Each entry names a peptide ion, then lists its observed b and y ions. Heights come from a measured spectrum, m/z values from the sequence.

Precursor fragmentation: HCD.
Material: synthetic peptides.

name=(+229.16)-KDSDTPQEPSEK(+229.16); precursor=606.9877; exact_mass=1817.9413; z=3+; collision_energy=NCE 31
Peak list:
mass:689.403; rel_int:100; ann:y4
mass:776.399; rel_int:61; ann:b5
mass:345.205; rel_int:43; ann:y4++
mass:675.351; rel_int:24; ann:b4
mass:522.282; rel_int:21; ann:y7++
mass:592.350; rel_int:17; ann:y3
mass:1130.553; rel_int:17; ann:b8
mass:818.446; rel_int:16; ann:y5
mass:376.276; rel_int:13; ann:y1
mass:565.780; rel_int:12; ann:b8++
mass:505.318; rel_int:8; ann:y2
mass:473.292; rel_int:6; ann:b2
mass:1001.510; rel_int:6; ann:b7
mass:388.703; rel_int:5; ann:b5++
mass:1043.557; rel_int:4; ann:y7
mass:296.679; rel_int:3; ann:y3++
mass:437.229; rel_int:3; ann:b6++
mass:501.259; rel_int:3; ann:b7++
mass:946.504; rel_int:3; ann:y6
mass:560.324; rel_int:2; ann:b3
mass:409.727; rel_int:1; ann:y5++
mass:572.806; rel_int:1; ann:y8++

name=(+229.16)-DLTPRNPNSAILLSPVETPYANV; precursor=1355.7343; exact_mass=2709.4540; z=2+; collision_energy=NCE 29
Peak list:
mass:563.282; rel_int:100; ann:y5
mass:1074.597; rel_int:84; ann:b18++
mass:1024.073; rel_int:53; ann:b17++
mass:1240.173; rel_int:42; ann:b21++
mass:989.494; rel_int:41; ann:y9
mass:861.491; rel_int:36; ann:b14++
mass:1204.655; rel_int:34; ann:b20++
mass:1634.943; rel_int:34; ann:b13
mass:1076.526; rel_int:31; ann:y10
mass:664.330; rel_int:30; ann:y6
mass:1721.975; rel_int:29; ann:b14
mass:1297.195; rel_int:26; ann:b22++
mass:345.197; rel_int:23; ann:b1
mass:817.975; rel_int:21; ann:b13++
mass:559.329; rel_int:20; ann:b3
mass:1408.775; rel_int:20; ann:b11
mass:761.433; rel_int:15; ann:b12++
mass:959.552; rel_int:14; ann:b16++
mass:1521.859; rel_int:13; ann:b12
mass:926.526; rel_int:10; ann:b6
mass:458.281; rel_int:7; ann:b2
mass:1302.694; rel_int:7; ann:y12
mass:704.891; rel_int:6; ann:b11++
mass:793.373; rel_int:6; ann:y7
mass:1295.691; rel_int:6; ann:b10
mass:303.166; rel_int:5; ann:y3
mass:1189.610; rel_int:5; ann:y11
mass:1918.096; rel_int:5; ann:b16
mass:1123.123; rel_int:4; ann:b19++
mass:1137.621; rel_int:4; ann:b8
mass:1224.653; rel_int:4; ann:b9
mass:466.230; rel_int:3; ann:y4
mass:812.483; rel_int:3; ann:b5
mass:910.017; rel_int:3; ann:b15++
mass:232.129; rel_int:2; ann:y2

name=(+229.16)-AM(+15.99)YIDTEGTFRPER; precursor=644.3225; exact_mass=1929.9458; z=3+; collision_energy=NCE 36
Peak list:
mass:546.775; rel_int:100; ann:y9++
mass:431.730; rel_int:47; ann:y7++
mass:175.119; rel_int:28; ann:y1
mass:401.214; rel_int:20; ann:y3
mass:611.306; rel_int:14; ann:b3
mass:604.289; rel_int:13; ann:y10++
mass:301.207; rel_int:10; ann:b1
mass:839.417; rel_int:10; ann:b5
mass:448.243; rel_int:7; ann:b2
mass:742.362; rel_int:7; ann:y12++
mass:496.251; rel_int:6; ann:y8++
mass:660.831; rel_int:5; ann:y11++
mass:878.924; rel_int:5; ann:b13++
mass:724.390; rel_int:4; ann:b4
mass:862.453; rel_int:4; ann:y7
mass:352.696; rel_int:3; ann:y5++
mass:765.877; rel_int:1; ann:b11++
mass:940.465; rel_int:1; ann:b6
mass:1069.507; rel_int:1; ann:b7
mass:1092.543; rel_int:1; ann:y9

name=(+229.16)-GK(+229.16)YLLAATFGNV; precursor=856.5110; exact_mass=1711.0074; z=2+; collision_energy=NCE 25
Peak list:
mass:797.971; rel_int:100; ann:b11++
mass:638.905; rel_int:64; ann:b8++
mass:740.950; rel_int:60; ann:b10++
mass:712.439; rel_int:56; ann:b9++
mass:588.381; rel_int:29; ann:b7++
mass:552.863; rel_int:18; ann:b6++
mass:1175.755; rel_int:13; ann:b7
mass:1033.681; rel_int:11; ann:b5
mass:1104.718; rel_int:10; ann:b6
mass:1276.803; rel_int:10; ann:b8
mass:436.219; rel_int:9; ann:y4
mass:537.267; rel_int:9; ann:y5
mass:920.597; rel_int:8; ann:b4
mass:232.129; rel_int:7; ann:y2
mass:289.151; rel_int:5; ann:y3
mass:608.304; rel_int:5; ann:y6
mass:679.341; rel_int:4; ann:y7
mass:644.450; rel_int:3; ann:b2
mass:1480.893; rel_int:3; ann:b10
mass:792.425; rel_int:2; ann:y8
mass:1423.871; rel_int:2; ann:b9

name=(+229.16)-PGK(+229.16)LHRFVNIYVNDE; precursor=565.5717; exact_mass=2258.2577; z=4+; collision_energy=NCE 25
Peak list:
mass:595.363; rel_int:100; ann:b11+++
mass:704.742; rel_int:72; ann:b14+++
mass:628.385; rel_int:65; ann:b12+++
mass:666.400; rel_int:63; ann:b13+++
mass:541.008; rel_int:54; ann:b10+++
mass:263.087; rel_int:22; ann:y2
mass:148.060; rel_int:20; ann:y1
mass:503.314; rel_int:7; ann:b9+++
mass:377.130; rel_int:6; ann:y3
mass:892.540; rel_int:6; ann:b11++
mass:811.009; rel_int:4; ann:b10++

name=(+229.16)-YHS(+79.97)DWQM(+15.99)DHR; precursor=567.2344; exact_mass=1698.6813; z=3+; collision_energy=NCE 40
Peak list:
mass:312.178; rel_int:100; ann:y2
mass:175.119; rel_int:34; ann:y1
mass:393.234; rel_int:18; ann:b1
mass:530.292; rel_int:9; ann:b2
mass:427.205; rel_int:7; ann:y3
mass:574.240; rel_int:7; ann:y4
mass:265.650; rel_int:6; ann:b2++
mass:406.663; rel_int:6; ann:b4++
mass:702.299; rel_int:5; ann:y5
mass:888.378; rel_int:2; ann:y6
mass:156.593; rel_int:1; ann:y2++
mass:349.149; rel_int:1; ann:b3++
mass:444.693; rel_int:1; ann:y6++
mass:1525.577; rel_int:1; ann:b9